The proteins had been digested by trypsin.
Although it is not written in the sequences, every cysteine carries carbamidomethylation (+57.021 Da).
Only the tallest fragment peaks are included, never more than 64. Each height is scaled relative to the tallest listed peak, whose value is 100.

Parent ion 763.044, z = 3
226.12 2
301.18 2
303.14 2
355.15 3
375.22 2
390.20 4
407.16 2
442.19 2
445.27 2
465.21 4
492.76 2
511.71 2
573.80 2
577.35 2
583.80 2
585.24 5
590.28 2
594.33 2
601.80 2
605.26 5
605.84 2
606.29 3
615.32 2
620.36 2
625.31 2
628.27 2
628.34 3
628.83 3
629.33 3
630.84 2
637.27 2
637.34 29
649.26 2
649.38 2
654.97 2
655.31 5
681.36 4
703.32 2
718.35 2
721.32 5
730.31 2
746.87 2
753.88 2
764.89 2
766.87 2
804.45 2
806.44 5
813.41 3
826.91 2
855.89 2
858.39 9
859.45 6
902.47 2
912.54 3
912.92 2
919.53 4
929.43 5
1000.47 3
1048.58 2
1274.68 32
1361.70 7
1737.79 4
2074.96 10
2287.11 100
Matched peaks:
mz,ion
606.29,y5
721.32,y6
858.39,y7
929.43,y8
465.21,y8(2+)
1000.47,y9
703.32,y12(2+)
855.89,y15(2+)
912.92,y16(2+)
2074.96,y18
577.35,b5
2287.11,p
Rank 1: VLLHNTFGEYLAAHDMTQAR (90%)
Modifications: none
Formula: C101H155N29O30S
Theoretical neutral mass: 2286.1215 Da
Neutral mass: 2286.110 Da
Residues the ladder does not order: V1-L2, L3-H4, T6-G8, E9-L11, M16-R20